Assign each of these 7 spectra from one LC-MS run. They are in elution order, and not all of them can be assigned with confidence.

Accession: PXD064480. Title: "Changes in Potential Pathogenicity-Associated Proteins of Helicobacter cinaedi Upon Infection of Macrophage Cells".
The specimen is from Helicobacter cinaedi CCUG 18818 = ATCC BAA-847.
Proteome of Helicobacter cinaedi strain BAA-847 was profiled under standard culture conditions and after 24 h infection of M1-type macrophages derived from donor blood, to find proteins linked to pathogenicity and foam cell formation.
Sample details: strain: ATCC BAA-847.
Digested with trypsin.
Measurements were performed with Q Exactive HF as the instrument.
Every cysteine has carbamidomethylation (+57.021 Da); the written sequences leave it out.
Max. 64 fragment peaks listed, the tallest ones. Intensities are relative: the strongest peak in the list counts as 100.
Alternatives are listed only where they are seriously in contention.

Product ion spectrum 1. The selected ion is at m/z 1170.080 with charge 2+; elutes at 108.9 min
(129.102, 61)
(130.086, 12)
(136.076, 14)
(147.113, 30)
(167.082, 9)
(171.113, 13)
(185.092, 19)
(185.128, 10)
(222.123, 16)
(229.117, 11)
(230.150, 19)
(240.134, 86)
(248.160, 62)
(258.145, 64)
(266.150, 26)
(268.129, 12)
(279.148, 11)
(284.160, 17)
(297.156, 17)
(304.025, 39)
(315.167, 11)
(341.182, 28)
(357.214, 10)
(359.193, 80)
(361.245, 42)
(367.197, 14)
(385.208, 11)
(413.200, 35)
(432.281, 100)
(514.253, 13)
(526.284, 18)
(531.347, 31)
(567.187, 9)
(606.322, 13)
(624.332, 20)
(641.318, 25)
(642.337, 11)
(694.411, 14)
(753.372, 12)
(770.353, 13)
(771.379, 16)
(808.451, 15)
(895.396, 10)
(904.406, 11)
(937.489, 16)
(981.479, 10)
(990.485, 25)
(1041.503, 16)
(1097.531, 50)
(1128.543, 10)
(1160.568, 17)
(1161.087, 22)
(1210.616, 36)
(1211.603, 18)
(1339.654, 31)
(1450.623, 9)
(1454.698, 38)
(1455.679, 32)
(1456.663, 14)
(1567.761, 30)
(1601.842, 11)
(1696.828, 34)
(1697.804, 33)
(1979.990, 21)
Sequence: EKTPSVELDELCENYVALTK at M+1
P(correct): 99%
Competing matches: none close
Monoisotopic mass: 2337.1410 Da
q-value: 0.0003
Protein match: DnaJ domain-containing protein (HCBAA847_1001, A0AAI8MMX9)
Residues: 121-140
Peak labels: y1 = 147.113 | y2 = 248.160 | y3 = 361.245 | y4 = 432.281 | y5 = 531.347 | y6 = 694.411 | y7 = 808.451 | y8 = 937.489 | y9 = 1097.531 | y10 = 1210.616 | y11 = 1339.654 | y12 = 1454.698 | y13 = 1567.761 | y14 = 1696.828 | y17^2+ = 990.485 | b2 = 258.145 | b3 = 359.193 | b6 = 642.337 | b7 = 771.379 | b10 = 1128.543 | b15^2+ = 904.406 | y1-H2O = 129.102 | y1-NH3 = 130.086 | b2-H2O = 240.134 | b3-H2O = 341.182 | b6-H2O = 624.332 | b7-H2O = 753.372 | b9-H2O = 981.479 | b15-H2O^2+ = 895.396 | a2 = 230.150 | precursor-H2O^2+ = 1160.568 | internal-PS-H2O = 167.082 | internal-VA = 171.113 | internal-PS = 185.092 | internal-AL = 185.128 | internal-VE = 229.117 | internal-PSV-H2O = 266.150 | internal-PSV = 284.160 | internal-TPSV = 385.208 | internal-PSVE = 413.200 | internal-PSVEL = 526.284 | internal-CENY = 567.187 | internal-PSVELD = 641.318 | imm. Y = 136.076

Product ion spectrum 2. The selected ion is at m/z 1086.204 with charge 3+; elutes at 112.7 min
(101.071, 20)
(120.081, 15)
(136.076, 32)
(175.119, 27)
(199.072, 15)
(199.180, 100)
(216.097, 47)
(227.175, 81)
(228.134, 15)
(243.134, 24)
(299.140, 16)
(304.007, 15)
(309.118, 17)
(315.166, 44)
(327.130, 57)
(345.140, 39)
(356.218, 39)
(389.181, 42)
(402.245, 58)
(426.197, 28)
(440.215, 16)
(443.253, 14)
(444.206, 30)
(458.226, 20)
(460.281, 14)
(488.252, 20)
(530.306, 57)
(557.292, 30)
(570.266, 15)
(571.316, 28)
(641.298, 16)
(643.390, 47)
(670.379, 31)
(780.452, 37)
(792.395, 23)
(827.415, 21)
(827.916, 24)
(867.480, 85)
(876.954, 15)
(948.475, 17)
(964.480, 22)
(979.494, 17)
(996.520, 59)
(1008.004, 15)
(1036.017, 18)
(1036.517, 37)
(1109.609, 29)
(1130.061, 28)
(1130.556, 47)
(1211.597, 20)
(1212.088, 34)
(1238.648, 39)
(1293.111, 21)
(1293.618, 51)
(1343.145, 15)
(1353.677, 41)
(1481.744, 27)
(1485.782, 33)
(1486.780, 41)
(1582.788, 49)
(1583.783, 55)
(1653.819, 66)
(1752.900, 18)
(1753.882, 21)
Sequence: IIESQVYYSTGGGFVATQDELESHLQGGIR at M+2
P(correct): 99%
Competing matches: none close
Monoisotopic mass: 3253.5891 Da
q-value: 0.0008
Protein match: L-serine dehydratase (HCBAA847_0685, A0AAI8MLT2)
Residues: 134-163
Peak labels: y1 = 175.119 | y4 = 402.245 | y5 = 530.306 | y6 = 643.390 | y7 = 780.452 | y8 = 867.480 | y10 = 1109.609 | y11 = 1238.648 | y12 = 1353.677 | y13 = 1481.744 | y14 = 1582.788 | y15 = 1653.819 | y15^2+ = 827.415 | y16 = 1752.900 | y16^2+ = 876.954 | y20^2+ = 1036.017 | y22^2+ = 1130.061 | y23^2+ = 1211.597 | y24^2+ = 1293.111 | b2 = 227.175 | b3 = 356.218 | b4 = 443.253 | b5 = 571.316 | b6 = 670.379 | b8 = 996.520 | b8-NH3 = 979.494 | b15-H2O = 1583.783 | a2 = 199.180 | internal-SQ = 216.097 | internal-QV = 228.134 | internal-IE = 243.134 | internal-SQV = 315.166 | internal-ESQ-H2O = 327.130 | internal-ESQ = 345.140 | internal-ESQV = 444.206 | internal-IESQ = 458.226 | imm. Q = 101.071 | imm. F = 120.081 | imm. Y = 136.076 | y15^2+ isotope = 827.916 | y20^2+ isotope = 1036.517 | y22^2+ isotope = 1130.556 | y24^2+ isotope = 1293.618

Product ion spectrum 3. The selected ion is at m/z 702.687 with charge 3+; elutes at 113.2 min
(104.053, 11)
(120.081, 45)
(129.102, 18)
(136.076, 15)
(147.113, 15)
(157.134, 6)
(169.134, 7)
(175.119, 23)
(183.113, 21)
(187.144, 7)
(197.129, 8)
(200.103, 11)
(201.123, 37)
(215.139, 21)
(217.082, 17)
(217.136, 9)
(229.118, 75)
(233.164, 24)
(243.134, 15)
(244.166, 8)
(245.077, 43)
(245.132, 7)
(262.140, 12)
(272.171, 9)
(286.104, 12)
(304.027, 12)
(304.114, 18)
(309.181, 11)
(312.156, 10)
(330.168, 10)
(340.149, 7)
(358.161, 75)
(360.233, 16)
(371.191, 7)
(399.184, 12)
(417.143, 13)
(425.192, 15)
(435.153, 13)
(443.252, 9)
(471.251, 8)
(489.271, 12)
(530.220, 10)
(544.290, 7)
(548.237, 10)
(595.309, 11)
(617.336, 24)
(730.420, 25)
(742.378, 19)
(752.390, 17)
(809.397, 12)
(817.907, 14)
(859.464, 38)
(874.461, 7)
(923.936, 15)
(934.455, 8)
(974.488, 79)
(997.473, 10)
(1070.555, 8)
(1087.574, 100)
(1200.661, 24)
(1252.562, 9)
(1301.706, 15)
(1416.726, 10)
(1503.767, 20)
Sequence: IDELMSDTILDELQEGKR at M+1
P(correct): 99%
Competing matches: none close
Monoisotopic mass: 2104.0358 Da
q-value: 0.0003
Protein match: Ribbon-helix-helix protein, CopG family (HCBAA847_0234, A0AAI8QG89)
Residues: 43-60
Peak labels: y1 = 175.119 | y3 = 360.233 | y5 = 617.336 | y6 = 730.420 | y7 = 859.464 | y8 = 974.488 | y9 = 1087.574 | y9^2+ = 544.290 | y10 = 1200.661 | y11 = 1301.706 | y12 = 1416.726 | y13 = 1503.767 | y13^2+ = 752.390 | y14^2+ = 817.907 | b2 = 229.118 | b3 = 358.161 | b4 = 471.251 | y9-NH3 = 1070.555 | y14-NH3^2+ = 809.397 | b3-H2O = 340.149 | a2 = 201.123 | a3 = 330.168 | a4 = 443.252 | internal-TI-CO = 187.144 | internal-TI-H2O = 197.129 | internal-TI = 215.139 | internal-DT = 217.082 | internal-LM-CO = 217.136 | internal-EL = 243.134 | internal-DE = 245.077 | internal-LM = 245.132 | internal-SDT-H2O = 286.104 | internal-SDT = 304.114 | internal-ELQ = 371.191 | internal-MSDT = 435.153 | imm. M = 104.053

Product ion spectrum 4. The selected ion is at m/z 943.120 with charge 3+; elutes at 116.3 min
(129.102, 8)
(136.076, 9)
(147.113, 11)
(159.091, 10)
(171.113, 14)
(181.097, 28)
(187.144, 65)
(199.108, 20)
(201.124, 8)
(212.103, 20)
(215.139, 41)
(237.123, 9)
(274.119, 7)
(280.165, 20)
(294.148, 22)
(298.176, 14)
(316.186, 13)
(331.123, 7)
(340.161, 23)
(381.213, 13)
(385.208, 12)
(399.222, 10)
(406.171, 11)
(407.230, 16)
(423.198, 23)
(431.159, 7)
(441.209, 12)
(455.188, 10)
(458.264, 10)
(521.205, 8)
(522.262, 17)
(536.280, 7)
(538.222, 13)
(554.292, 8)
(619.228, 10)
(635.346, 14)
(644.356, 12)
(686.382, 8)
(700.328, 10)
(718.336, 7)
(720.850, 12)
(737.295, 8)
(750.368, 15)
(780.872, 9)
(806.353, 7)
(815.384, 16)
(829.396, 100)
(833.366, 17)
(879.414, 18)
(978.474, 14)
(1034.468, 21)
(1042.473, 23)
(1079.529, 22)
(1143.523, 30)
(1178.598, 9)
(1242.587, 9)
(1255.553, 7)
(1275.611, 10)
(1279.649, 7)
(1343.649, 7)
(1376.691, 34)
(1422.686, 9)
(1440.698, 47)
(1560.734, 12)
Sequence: TLTSWEDPNQTLPTVTYEDLDIM(ox)K at M+1
P(correct): 99%
Competing matches: none close
Monoisotopic mass: 2825.3317 Da
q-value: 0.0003
Protein match: Fumarate reductase flavoprotein subunit (frdA, A0AAI8MPC7)
Residues: 566-589
Peak labels: y1 = 147.113 | y2 = 294.148 | y3 = 407.230 | y4 = 522.262 | y5 = 635.346 | y6 = 750.368 | y7 = 879.414 | y8 = 1042.473 | y9 = 1143.523 | y10 = 1242.587 | y11 = 1343.649 | y12 = 1440.698 | y12^2+ = 720.850 | b2 = 215.139 | b3 = 316.186 | b6 = 718.336 | b7 = 833.366 | y1-H2O = 129.102 | y4-CH4SO = 458.264 | y8-CH4SO = 978.474 | y9-CH4SO = 1079.529 | y10-CH4SO = 1178.598 | y11-CH4SO = 1279.649 | y12-CH4SO = 1376.691 | y12-H2O = 1422.686 | b3-H2O = 298.176 | b4-H2O = 385.208 | b6-H2O = 700.328 | b11-H2O = 1255.553 | a2 = 187.144 | internal-PT-CO = 171.113 | internal-PT-H2O = 181.097 | internal-PT = 199.108 | internal-TV = 201.124 | internal-PN = 212.103 | internal-SW = 274.119 | internal-PNQ = 340.161 | internal-PTVT = 399.222 | internal-WED = 431.159 | internal-PNQT = 441.209 | internal-DPNQ = 455.188 | internal-PNQTL = 554.292 | imm. Y = 136.076 | imm. W = 159.091

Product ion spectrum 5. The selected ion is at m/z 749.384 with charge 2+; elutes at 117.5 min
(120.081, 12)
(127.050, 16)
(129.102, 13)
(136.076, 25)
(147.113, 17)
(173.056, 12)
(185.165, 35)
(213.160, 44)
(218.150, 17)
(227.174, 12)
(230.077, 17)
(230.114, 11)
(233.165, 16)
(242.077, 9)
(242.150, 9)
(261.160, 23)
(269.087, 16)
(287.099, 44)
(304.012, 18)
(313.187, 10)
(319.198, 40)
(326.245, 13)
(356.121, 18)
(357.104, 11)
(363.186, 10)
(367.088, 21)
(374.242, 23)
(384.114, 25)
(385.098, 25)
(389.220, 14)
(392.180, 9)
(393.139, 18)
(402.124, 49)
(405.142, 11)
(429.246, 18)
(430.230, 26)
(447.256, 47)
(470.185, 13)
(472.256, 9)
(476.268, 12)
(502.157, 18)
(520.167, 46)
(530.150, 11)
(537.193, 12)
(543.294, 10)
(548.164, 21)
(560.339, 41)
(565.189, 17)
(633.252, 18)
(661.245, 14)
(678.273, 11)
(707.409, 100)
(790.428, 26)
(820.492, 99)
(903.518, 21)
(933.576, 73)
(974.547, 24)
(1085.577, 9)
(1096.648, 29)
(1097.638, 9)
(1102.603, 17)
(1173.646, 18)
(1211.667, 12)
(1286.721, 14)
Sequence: N(deam)GNDYLIFIQTAK
P(correct): 95%
Competing matches: none close
Monoisotopic mass: 1496.7511 Da
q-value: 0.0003
Protein match: Cobalt-zinc-cadmium resistance protein (czcB, A0AAI8QG27)
Residues: 304-316
Peak labels: y1 = 147.113 | y2 = 218.150 | y3 = 319.198 | y4 = 447.256 | y5 = 560.339 | y6 = 707.409 | y7 = 820.492 | y8 = 933.576 | y9 = 1096.648 | y10 = 1211.667 | b2 = 173.056 | b3 = 287.099 | b4 = 402.124 | b5 = 565.189 | b6 = 678.273 | y1-H2O = 129.102 | y4-H2O = 429.246 | y4-NH3 = 430.230 | b3-H2O = 269.087 | b4-H2O = 384.114 | b4-NH3 = 385.098 | b5-NH3 = 548.164 | b6-NH3 = 661.245 | a5 = 537.193 | internal-LI = 227.174 | internal-ND = 230.077 | internal-QT = 230.114 | internal-IF-CO = 233.165 | internal-IQ = 242.150 | internal-IF = 261.160 | internal-LIF = 374.242 | internal-FIQ = 389.220 | internal-DYL = 392.180 | internal-NDY = 393.139 | imm. F = 120.081 | imm. Y = 136.076

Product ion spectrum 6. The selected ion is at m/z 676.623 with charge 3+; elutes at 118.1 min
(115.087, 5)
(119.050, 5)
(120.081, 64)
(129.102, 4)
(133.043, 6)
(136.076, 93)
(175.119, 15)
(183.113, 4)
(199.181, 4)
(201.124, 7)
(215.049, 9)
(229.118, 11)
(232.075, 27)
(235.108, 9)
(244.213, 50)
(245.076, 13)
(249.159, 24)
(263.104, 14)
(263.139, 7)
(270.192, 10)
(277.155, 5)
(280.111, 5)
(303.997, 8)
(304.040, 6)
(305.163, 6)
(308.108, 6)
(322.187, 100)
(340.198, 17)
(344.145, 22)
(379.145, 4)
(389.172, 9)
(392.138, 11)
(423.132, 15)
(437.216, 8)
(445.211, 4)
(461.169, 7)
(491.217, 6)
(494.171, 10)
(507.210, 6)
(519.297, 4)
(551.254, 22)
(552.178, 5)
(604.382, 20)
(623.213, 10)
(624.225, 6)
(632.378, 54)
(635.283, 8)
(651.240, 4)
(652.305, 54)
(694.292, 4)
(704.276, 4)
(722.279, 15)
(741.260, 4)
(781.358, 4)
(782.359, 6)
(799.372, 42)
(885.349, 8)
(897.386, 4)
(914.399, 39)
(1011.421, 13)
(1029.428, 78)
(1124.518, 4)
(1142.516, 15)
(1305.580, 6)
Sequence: ACFDEVYIDDFTNDFR at M+1
P(correct): 99%
Competing matches: none close
Monoisotopic mass: 2025.8415 Da
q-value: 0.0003
Protein match: Amidophosphoribosyltransferase (purF, A0AAI8MPA0)
Residues: 451-466
Peak labels: y1 = 175.119 | y2 = 322.187 | y3 = 437.216 | y4 = 551.254 | y5 = 652.305 | y6 = 799.372 | y7 = 914.399 | y8 = 1029.428 | y9 = 1142.516 | y10 = 1305.580 | b2 = 232.075 | b3 = 379.145 | b4 = 494.171 | b5 = 623.213 | b6 = 722.279 | b7 = 885.349 | y2-NH3 = 305.163 | y5-NH3 = 635.283 | y6-H2O = 781.358 | y6-NH3 = 782.359 | y7-NH3 = 897.386 | y8-H2O = 1011.421 | y9-H2O = 1124.518 | b6-H2O = 704.276 | internal-EV-CO = 201.124 | internal-EV = 229.118 | internal-FD-CO = 235.108 | internal-DE = 245.076 | internal-YI-CO = 249.159 | internal-FD = 263.104 | internal-VY = 263.139 | internal-YI = 277.155 | internal-CF-CO = 280.111 | internal-CF = 308.108 | internal-DEV = 344.145 | internal-CFD = 423.132 | internal-FDEV = 491.217 | internal-DEVY = 507.210 | internal-CFDE = 552.178 | imm. F = 120.081 | imm. C(cam) = 133.043 | imm. Y = 136.076

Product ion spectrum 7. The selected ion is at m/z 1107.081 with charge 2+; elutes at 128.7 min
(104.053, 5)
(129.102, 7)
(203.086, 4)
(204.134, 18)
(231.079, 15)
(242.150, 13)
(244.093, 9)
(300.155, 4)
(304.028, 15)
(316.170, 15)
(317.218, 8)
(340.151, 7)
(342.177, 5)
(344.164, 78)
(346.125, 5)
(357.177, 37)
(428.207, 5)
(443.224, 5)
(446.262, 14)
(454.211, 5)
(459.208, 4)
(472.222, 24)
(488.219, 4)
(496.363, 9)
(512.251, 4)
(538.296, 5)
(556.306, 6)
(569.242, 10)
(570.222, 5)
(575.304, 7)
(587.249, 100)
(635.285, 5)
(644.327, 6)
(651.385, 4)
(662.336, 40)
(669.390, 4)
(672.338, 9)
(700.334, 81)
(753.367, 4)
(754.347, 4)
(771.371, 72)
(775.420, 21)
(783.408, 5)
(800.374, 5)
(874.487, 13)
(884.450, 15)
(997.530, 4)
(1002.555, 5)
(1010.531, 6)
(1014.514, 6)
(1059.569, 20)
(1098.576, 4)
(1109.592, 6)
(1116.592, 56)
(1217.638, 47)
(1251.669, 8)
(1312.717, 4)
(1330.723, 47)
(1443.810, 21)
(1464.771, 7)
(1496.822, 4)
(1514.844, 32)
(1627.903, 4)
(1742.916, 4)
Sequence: DFLGMALGGVAAVGAVASLYAMK at M+1
P(correct): 60%
Competing matches: none close
Peak labels: y4 = 512.251 | y7 = 783.408 | y10 = 1010.531 | y11 = 1109.592 | y13 = 1251.669 | y16 = 1464.771 | b6 = 635.285 | y1-H2O = 129.102 | b11-H2O = 1014.514 | imm. M = 104.053